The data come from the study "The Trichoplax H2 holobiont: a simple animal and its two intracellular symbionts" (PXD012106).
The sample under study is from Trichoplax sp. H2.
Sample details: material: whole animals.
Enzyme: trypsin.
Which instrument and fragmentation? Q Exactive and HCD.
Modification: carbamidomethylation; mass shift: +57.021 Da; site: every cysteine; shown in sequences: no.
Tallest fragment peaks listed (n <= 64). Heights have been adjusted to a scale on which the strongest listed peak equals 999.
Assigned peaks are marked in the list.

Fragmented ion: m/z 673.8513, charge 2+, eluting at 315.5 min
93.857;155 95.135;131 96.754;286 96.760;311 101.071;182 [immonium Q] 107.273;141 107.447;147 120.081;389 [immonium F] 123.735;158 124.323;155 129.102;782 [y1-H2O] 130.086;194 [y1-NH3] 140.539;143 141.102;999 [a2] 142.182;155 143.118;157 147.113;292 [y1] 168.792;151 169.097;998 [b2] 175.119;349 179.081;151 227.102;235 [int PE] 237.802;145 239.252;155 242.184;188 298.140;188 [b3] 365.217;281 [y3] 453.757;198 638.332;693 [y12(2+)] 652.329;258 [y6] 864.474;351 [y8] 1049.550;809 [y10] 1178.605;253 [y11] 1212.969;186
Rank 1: APEGQVITADFAK [99%]
Modifications: none; Chemical formula: C60H95N15O20; Monoisotopic mass: 1345.6878 Da; Precursor error: +0.2 ppm; Protein match: Sarcosine dehydrogenase, mitochondrial (TRIADDRAFT_53512, B3RPF1); Residues: 936-948